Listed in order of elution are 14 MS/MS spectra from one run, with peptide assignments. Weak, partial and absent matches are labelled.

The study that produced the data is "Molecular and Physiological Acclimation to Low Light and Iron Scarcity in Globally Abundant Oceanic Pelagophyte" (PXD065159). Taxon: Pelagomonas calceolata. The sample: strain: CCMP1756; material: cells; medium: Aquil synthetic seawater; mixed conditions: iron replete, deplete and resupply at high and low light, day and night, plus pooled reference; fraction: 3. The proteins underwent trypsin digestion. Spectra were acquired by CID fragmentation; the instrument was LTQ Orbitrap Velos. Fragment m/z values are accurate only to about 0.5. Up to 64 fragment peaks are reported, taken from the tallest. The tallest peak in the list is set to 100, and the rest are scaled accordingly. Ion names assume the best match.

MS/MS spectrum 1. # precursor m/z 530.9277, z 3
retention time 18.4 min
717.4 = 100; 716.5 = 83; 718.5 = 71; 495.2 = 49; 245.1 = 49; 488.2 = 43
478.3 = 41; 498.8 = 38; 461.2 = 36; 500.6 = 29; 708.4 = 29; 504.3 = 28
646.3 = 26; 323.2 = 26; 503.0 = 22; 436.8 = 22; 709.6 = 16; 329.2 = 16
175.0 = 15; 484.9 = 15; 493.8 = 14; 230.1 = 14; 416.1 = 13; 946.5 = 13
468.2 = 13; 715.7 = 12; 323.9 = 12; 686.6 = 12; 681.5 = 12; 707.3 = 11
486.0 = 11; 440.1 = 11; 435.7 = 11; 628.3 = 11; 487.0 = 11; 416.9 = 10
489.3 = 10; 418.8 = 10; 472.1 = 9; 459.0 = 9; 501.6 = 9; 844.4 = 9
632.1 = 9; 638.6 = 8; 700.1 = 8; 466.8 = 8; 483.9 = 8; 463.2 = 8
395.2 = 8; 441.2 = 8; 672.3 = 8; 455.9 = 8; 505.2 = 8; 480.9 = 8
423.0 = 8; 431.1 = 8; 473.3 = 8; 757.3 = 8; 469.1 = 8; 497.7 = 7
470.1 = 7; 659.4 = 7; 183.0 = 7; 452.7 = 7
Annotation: 461.2 (b2) | 504.3 (a3) | 646.3 (y11^2) | 323.2 (y5^2) | 329.2 (y3) | 175.0 (y1) | 946.5 (b7) | 468.2 (y4-NH3) | 628.3 (y5-NH3) | 632.1 (b9^2) | 757.3 (y6-NH3)
Candidates:
1. [TMT6plex]-AC[Carbamidomethyl]APTSEC[Carbamidomethyl]RGPR [medium]

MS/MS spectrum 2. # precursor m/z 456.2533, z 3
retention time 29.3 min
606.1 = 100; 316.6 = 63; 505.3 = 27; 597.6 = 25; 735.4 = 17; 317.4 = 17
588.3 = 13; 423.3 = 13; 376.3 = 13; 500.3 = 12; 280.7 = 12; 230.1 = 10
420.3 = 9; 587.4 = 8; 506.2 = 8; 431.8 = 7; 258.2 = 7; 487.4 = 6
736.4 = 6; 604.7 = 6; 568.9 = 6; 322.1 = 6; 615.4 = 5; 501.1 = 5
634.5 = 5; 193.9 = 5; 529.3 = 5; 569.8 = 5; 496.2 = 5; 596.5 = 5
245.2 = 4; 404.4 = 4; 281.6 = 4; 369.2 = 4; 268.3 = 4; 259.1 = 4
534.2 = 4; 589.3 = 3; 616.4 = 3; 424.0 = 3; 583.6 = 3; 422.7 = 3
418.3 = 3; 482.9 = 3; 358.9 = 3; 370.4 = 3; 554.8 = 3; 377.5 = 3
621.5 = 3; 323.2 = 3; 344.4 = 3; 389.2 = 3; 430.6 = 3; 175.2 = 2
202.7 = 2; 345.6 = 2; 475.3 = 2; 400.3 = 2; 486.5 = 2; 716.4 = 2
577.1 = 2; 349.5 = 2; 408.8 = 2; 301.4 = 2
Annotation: 316.6 (b3^2) | 505.3 (y2) | 735.4 (y4) | 376.3 (y1) | 500.3 (b2-NH3) | 506.2 (y2+i) | 736.4 (y4+i) | 634.5 (y3) | 377.5 (y1+i)
Candidates:
1. [TMT6plex]-RMDTEEK[TMT6plex] [high]
Chemical formula: C51[13C]8H101N13[15N]2O19S; Theoretical neutral mass: 1365.7328 Da; Bonds covered: 4 of 6; Order not shown by the fragments: R1-D3

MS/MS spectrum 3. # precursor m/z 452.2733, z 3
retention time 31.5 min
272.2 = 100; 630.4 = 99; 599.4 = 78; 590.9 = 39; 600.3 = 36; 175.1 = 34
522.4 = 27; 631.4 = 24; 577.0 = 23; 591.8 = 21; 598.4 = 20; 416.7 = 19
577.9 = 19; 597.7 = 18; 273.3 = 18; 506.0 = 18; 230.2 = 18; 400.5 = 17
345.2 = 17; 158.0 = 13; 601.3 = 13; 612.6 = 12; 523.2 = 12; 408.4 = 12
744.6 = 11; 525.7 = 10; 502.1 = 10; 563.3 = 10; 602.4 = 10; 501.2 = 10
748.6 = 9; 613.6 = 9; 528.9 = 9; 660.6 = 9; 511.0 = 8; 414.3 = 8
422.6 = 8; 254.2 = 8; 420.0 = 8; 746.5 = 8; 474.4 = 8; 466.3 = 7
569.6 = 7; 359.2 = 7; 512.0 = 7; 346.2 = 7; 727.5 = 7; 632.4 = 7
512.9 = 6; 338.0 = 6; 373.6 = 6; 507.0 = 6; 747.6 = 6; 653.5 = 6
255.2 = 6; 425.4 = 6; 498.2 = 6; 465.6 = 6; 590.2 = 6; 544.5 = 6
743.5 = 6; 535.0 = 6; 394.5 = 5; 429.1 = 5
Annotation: 590.9 (b6^2) | 175.1 (y1) | 522.4 (b5^2) | 506.0 (y6^2) | 400.5 (b3^2) | 345.2 (b1) | 158.0 (y1-NH3) | 653.5 (y5) | 425.4 (y3)
Candidates:
1. [TMT6plex]-DK[TMT6plex]PMLHR [high]
Chemical formula: C54[13C]8H105N15[15N]2O14S; Theoretical neutral mass: 1353.7957 Da; Bonds covered: 6 of 6; Order not shown by the fragments: none

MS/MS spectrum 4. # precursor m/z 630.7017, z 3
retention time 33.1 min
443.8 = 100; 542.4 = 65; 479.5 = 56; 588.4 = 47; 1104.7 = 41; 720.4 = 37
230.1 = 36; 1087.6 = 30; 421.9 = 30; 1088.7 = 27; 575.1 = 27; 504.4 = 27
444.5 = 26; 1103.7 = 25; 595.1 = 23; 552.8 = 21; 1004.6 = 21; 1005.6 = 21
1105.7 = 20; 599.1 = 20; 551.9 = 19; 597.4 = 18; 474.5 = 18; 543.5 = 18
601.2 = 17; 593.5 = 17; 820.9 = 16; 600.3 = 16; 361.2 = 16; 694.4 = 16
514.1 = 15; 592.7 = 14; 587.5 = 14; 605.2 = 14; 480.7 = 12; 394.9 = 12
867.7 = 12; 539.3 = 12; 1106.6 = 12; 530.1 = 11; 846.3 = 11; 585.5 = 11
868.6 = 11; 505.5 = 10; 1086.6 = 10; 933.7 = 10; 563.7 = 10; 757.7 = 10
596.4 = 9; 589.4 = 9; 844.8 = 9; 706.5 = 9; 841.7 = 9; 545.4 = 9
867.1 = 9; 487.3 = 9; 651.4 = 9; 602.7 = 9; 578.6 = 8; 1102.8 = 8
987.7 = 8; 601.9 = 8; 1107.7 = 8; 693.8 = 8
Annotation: none
Candidates: no peptide assigned

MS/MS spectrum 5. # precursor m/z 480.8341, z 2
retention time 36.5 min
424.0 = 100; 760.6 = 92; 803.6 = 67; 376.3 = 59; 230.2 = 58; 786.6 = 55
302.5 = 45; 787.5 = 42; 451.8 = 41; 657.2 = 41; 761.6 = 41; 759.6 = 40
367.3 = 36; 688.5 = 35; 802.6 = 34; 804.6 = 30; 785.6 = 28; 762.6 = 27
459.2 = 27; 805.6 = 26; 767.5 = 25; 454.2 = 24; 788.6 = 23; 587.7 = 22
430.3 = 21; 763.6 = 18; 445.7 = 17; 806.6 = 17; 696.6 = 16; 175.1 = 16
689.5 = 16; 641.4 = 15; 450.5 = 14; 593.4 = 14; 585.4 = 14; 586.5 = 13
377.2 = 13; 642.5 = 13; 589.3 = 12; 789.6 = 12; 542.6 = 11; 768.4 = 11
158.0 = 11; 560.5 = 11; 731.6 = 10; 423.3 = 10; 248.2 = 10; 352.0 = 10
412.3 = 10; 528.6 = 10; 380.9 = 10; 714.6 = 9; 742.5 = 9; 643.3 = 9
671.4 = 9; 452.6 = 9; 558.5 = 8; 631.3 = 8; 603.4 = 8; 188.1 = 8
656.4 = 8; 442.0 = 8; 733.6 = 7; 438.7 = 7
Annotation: none
Candidates: unknown

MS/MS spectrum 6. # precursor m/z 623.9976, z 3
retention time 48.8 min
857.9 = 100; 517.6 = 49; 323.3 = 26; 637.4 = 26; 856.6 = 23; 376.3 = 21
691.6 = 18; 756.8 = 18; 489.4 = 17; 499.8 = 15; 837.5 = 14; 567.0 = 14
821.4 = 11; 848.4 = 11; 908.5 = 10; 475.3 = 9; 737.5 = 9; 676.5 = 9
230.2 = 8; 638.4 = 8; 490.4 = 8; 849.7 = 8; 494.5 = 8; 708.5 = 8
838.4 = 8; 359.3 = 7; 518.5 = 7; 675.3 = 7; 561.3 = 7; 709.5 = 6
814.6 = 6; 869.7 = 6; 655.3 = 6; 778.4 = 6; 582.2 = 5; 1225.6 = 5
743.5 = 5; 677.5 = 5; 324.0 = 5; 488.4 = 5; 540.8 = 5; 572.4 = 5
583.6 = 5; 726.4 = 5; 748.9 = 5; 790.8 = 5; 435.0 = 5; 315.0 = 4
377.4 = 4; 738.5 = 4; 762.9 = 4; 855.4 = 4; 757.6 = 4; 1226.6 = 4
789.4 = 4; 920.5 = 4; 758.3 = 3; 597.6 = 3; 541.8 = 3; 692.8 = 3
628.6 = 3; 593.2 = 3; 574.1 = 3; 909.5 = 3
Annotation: 517.6 (y7^2) | 323.3 (y3^2) | 637.4 (b3) | 376.3 (y1) | 691.6 (b10^2) | 756.8 (y11^2) | 489.4 (y2) | 837.5 (b5) | 908.5 (b6) | 638.4 (b3+i) | 708.5 (b4) | 838.4 (b5+i) | 359.3 (b1) | 814.6 (y5-NH3) | 1225.6 (b9) | 377.4 (y1+i) | 1226.6 (b9+i) | 909.5 (b6+i)
Candidates:
1. [TMT6plex]-EYDAEAMADRIK[TMT6plex] [high]
Chemical formula: C75[13C]8H134N18[15N]2O26S; Theoretical neutral mass: 1868.9708 Da; Bonds covered: 8 of 11; Order not shown by the fragments: Y2-D3, M7-D9

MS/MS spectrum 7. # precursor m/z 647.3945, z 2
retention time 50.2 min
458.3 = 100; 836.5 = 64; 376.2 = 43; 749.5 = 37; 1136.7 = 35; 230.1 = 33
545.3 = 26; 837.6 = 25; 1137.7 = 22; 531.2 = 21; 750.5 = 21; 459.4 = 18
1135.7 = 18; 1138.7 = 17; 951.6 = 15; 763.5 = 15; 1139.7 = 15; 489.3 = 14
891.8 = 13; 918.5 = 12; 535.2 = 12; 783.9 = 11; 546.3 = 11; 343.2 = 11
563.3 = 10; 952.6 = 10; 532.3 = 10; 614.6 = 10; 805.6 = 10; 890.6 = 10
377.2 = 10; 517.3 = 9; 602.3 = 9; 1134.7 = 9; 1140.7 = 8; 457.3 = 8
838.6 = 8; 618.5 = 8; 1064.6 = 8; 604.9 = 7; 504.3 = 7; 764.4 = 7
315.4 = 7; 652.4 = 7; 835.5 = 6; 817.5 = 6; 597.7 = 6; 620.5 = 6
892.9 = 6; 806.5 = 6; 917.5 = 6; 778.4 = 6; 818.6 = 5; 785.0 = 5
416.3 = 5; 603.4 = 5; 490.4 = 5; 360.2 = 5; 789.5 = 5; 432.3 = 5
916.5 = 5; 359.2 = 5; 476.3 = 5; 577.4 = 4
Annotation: 458.3 (b2) | 836.5 (y5) | 376.2 (y1) | 749.5 (y4) | 545.3 (b3) | 837.6 (y5+i) | 750.5 (y4+i) | 459.4 (b2+i) | 951.6 (y6) | 489.3 (y2) | 918.5 (b6) | 546.3 (b3+i) | 343.2 (b1) | 952.6 (y6+i) | 805.6 (b5) | 890.6 (a6) | 377.2 (y1+i) | 517.3 (a3) | 315.4 (a1) | 652.4 (y3) | 806.5 (b5+i) | 490.4 (y2+i) | 359.2 (y1-NH3) | 476.3 (y6^2)
Candidates:
1. [TMT6plex]-LDSPYIK[TMT6plex] [fairly high]
Chemical formula: C55[13C]8H102N10[15N]2O16; Theoretical neutral mass: 1292.7746 Da; Bonds covered: 6 of 6; Order not shown by the fragments: none

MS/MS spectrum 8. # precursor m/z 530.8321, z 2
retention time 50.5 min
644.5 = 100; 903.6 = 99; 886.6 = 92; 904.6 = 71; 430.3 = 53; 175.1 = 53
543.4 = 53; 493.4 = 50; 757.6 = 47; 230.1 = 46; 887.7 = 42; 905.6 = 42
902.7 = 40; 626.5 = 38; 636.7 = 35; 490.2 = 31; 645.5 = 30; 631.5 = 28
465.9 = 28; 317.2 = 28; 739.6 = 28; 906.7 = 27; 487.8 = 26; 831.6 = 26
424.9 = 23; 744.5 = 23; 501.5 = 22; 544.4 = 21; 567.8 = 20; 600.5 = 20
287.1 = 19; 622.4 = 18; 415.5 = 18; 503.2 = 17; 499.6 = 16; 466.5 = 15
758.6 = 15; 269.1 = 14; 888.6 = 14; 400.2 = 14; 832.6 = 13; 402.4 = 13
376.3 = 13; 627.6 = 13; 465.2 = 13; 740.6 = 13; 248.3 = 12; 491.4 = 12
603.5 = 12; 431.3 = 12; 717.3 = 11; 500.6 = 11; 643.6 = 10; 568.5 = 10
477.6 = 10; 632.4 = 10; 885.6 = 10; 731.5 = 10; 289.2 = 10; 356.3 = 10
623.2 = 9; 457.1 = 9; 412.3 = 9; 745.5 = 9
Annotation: 644.5 (b4) | 886.6 (b6) | 430.3 (b2) | 175.1 (y1) | 543.4 (b3) | 757.6 (b5) | 887.7 (b6+i) | 626.5 (b4-H2O) | 645.5 (b4+i) | 631.5 (y5) | 317.2 (b1) | 739.6 (b5-H2O) | 744.5 (y6) | 544.4 (b3+i) | 758.6 (b5+i) | 402.4 (a2) | 627.6 (b4-H2O+i) | 740.6 (b5-H2O+i) | 431.3 (b2+i) | 632.4 (y5+i) | 289.2 (a1) | 412.3 (b2-H2O) | 745.5 (y6+i)
Candidates:
1. [TMT6plex]-SLLTIER [fairly high]
Chemical formula: C44[13C]4H86N11[15N]O14; Theoretical neutral mass: 1059.6491 Da; Bonds covered: 6 of 6; Order not shown by the fragments: none

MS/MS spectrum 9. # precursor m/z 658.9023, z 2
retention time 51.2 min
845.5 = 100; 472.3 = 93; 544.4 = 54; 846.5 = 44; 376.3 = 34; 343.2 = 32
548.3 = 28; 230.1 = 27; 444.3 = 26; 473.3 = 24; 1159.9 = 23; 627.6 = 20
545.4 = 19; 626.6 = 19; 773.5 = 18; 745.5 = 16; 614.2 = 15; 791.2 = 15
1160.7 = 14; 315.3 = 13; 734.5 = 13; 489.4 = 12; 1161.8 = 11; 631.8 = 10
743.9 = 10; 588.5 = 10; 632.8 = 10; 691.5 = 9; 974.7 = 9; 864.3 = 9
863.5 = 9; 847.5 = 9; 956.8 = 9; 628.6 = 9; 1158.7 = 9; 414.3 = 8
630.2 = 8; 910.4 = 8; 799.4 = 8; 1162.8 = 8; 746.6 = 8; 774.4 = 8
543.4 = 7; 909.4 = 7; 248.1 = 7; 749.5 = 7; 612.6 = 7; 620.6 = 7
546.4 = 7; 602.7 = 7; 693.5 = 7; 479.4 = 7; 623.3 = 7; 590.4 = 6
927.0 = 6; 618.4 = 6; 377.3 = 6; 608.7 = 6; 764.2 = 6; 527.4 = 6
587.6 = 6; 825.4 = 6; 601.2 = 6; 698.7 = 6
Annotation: 845.5 (y6) | 472.3 (b2) | 544.4 (y3) | 846.5 (y6+i) | 376.3 (y1) | 343.2 (b1) | 444.3 (a2) | 473.3 (b2+i) | 545.4 (y3+i) | 773.5 (b5) | 745.5 (a5) | 315.3 (a1) | 691.5 (y4) | 974.7 (y7) | 774.4 (b5+i) | 377.3 (y1+i) | 527.4 (y3-NH3)
Candidates:
1. [TMT6plex]-LEPGFPAK[TMT6plex] [medium]

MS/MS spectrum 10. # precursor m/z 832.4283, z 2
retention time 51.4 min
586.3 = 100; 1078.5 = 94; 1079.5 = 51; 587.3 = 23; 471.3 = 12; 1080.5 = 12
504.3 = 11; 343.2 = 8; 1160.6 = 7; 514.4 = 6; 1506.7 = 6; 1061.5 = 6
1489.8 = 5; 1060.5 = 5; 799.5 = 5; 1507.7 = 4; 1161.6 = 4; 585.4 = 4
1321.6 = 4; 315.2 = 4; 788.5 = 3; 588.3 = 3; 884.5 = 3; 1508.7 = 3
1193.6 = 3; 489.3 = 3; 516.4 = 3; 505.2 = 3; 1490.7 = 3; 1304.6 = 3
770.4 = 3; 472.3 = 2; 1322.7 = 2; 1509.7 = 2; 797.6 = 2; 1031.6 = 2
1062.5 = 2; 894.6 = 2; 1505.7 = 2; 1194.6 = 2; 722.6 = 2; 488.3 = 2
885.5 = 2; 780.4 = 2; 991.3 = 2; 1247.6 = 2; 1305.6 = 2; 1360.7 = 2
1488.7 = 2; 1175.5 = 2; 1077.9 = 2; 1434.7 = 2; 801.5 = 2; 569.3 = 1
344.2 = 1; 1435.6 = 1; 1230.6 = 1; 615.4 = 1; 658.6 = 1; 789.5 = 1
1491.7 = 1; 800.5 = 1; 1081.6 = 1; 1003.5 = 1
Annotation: 586.3 (b3) | 1078.5 (y9) | 1079.5 (y9+i) | 587.3 (b3+i) | 471.3 (b2) | 504.3 (y4) | 343.2 (b1) | 1160.6 (b8) | 1061.5 (y9-NH3) | 1489.8 (b11) | 1060.5 (y9-H2O) | 1161.6 (b8+i) | 1321.6 (y11) | 315.2 (a1) | 884.5 (b6) | 1193.6 (y10) | 505.2 (y4+i) | 1490.7 (b11+i) | 1304.6 (y11-NH3) | 770.4 (b5) | 472.3 (b2+i) | 1322.7 (y11+i) | 1031.6 (b7) | 1062.5 (y9-NH3+i) | 1194.6 (y10+i) | 885.5 (b6+i) | 1305.6 (y11-NH3+i) | 1360.7 (b10) | 569.3 (b3-NH3)
Candidates:
1. [TMT6plex]-LQDPSNFESIER [high]
Chemical formula: C69[13C]4H115N18[15N]O25; Theoretical neutral mass: 1662.8416 Da; Bonds covered: 9 of 11; Order not shown by the fragments: P4-S5, S9-I10

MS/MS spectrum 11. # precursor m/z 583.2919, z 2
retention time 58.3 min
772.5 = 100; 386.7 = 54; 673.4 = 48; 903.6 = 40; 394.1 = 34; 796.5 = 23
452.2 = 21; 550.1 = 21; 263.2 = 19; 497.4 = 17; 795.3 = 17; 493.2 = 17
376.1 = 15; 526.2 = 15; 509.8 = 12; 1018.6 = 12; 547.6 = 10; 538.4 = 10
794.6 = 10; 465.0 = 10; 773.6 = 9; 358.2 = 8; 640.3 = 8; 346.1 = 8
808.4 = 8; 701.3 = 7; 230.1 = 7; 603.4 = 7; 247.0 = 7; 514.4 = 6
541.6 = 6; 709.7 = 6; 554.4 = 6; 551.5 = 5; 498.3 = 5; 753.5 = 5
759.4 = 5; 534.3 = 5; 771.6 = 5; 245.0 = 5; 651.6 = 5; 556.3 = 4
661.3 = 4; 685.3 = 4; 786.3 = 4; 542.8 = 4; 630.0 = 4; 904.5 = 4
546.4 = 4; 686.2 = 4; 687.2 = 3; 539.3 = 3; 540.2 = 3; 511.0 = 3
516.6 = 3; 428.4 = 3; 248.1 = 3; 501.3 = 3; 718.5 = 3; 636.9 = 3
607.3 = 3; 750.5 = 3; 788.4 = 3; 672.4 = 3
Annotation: 772.5 (b6) | 673.4 (b5) | 903.6 (b7) | 394.1 (y3) | 263.2 (y2) | 493.2 (y4) | 376.1 (y3-H2O) | 1018.6 (b8) | 773.6 (b6+i) | 358.2 (b2) | 640.3 (y5) | 808.4 (y7) | 904.5 (b7+i)
Candidates:
1. [TMT6plex]-GAPAFVMDE [fairly high]
Chemical formula: C49[13C]4H81N10[15N]O16S; Theoretical neutral mass: 1164.5688 Da; Bonds covered: 6 of 8; Order not shown by the fragments: G1-A2, P3-A4

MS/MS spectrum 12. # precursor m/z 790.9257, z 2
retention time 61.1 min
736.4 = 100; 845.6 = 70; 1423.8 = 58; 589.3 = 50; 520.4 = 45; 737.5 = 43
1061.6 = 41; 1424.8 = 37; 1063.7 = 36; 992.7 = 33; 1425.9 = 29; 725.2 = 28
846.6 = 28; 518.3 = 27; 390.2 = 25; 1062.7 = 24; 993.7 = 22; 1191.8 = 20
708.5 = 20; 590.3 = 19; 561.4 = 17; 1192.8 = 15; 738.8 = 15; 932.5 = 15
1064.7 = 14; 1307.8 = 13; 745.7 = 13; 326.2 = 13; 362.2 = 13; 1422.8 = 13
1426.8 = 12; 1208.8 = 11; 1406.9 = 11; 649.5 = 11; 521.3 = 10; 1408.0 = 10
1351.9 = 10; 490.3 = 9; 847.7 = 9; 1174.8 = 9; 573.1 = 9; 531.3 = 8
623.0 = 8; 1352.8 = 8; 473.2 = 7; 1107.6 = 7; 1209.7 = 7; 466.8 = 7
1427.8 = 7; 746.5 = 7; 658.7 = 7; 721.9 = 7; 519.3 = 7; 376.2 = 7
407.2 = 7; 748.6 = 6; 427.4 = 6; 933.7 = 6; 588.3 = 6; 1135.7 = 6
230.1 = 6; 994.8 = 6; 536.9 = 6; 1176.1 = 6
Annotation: 736.4 (b4) | 845.6 (y7) | 589.3 (b3) | 520.4 (y4) | 737.5 (b4+i) | 1061.6 (b7) | 1063.7 (y9) | 992.7 (y8) | 846.6 (y7+i) | 518.3 (b2) | 390.2 (b1) | 1062.7 (b7+i) | 993.7 (y8+i) | 1191.8 (y10) | 708.5 (a4) | 590.3 (b3+i) | 561.4 (a3) | 1192.8 (y10+i) | 932.5 (b6) | 1064.7 (y9+i) | 1307.8 (b9) | 362.2 (a1) | 1208.8 (b8) | 1406.9 (b10) | 649.5 (y5) | 521.3 (y4+i) | 1408.0 (b10+i) | 490.3 (a2) | 1174.8 (y10-NH3) | 1209.7 (b8+i) | 519.3 (b2+i) | 748.6 (y6) | 933.7 (b6+i)
Candidates:
1. [TMT6plex]-C[Carbamidomethyl]QAFPVEFVVR [high]
Chemical formula: C70[13C]4H114N17[15N]O18S; Theoretical neutral mass: 1579.8384 Da; Bonds covered: 10 of 10; Order not shown by the fragments: none

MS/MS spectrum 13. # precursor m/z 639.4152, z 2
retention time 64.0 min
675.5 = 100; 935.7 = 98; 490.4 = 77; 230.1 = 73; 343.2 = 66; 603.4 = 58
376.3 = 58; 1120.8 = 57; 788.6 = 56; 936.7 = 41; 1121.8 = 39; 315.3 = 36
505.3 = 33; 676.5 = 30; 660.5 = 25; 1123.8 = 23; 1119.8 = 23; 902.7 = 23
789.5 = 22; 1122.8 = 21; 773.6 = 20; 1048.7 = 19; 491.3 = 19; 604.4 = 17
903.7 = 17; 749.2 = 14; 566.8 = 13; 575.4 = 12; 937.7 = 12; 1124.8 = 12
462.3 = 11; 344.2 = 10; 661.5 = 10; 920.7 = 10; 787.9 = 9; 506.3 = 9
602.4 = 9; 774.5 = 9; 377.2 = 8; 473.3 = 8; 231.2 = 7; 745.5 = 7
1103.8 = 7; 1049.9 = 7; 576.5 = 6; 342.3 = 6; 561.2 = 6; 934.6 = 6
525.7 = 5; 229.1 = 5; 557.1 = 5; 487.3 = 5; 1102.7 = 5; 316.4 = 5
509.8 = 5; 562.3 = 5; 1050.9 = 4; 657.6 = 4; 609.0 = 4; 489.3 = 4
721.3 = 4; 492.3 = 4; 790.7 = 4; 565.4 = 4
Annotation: 675.5 (y4) | 935.7 (y6) | 490.4 (b2) | 343.2 (b1) | 603.4 (b3) | 376.3 (y1) | 788.6 (y5) | 936.7 (y6+i) | 315.3 (a1) | 505.3 (y2) | 676.5 (y4+i) | 660.5 (b4) | 902.7 (b6) | 789.5 (y5+i) | 773.6 (b5) | 491.3 (b2+i) | 604.4 (b3+i) | 903.7 (b6+i) | 575.4 (a3) | 462.3 (a2) | 661.5 (b4+i) | 506.3 (y2+i) | 774.5 (b5+i) | 377.2 (y1+i) | 473.3 (b2-NH3) | 745.5 (a5) | 487.3 (y2-H2O) | 657.6 (y4-H2O)
Candidates:
1. [TMT6plex]-IFLGLEK[TMT6plex] [fairly high]
Chemical formula: C56[13C]8H106N10[15N]2O14; Theoretical neutral mass: 1276.8161 Da; Bonds covered: 6 of 6; Order not shown by the fragments: none

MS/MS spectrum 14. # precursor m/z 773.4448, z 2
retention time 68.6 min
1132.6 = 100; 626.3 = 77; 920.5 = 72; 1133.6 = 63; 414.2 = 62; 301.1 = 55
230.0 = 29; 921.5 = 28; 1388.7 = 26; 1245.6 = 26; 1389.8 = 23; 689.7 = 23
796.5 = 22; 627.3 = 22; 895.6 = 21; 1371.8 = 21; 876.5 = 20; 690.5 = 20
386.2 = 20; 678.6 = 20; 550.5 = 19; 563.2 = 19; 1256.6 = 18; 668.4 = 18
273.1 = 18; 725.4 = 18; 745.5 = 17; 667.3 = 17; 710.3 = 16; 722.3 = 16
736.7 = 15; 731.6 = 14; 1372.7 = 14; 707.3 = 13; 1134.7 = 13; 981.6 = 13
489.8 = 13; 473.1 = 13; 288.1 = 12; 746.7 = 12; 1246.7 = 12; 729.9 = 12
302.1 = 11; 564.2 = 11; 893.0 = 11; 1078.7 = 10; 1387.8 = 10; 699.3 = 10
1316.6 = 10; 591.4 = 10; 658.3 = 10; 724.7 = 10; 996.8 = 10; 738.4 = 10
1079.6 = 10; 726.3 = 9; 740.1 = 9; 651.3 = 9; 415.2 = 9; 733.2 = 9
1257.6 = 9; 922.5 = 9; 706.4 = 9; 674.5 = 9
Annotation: 1132.6 (y10) | 626.3 (b4) | 920.5 (y8) | 1133.6 (y10+i) | 414.2 (b2) | 301.1 (b1) | 921.5 (y8+i) | 1245.6 (y11) | 796.5 (b6) | 627.3 (b4+i) | 895.6 (b7) | 1371.8 (b11) | 386.2 (a2) | 1256.6 (b10) | 273.1 (y2-NH3 or a1) | 725.4 (b5) | 1372.7 (b11+i) | 1246.7 (y11+i) | 726.3 (b5+i) | 651.3 (y5) | 415.2 (b2+i) | 1257.6 (b10+i)
Candidates:
1. [TMT6plex]-ALPDVAVTIFDR [high]
Chemical formula: C68[13C]4H117N16[15N]O20; Theoretical neutral mass: 1544.8765 Da; Bonds covered: 8 of 11; Order not shown by the fragments: P3-D4, T8-F10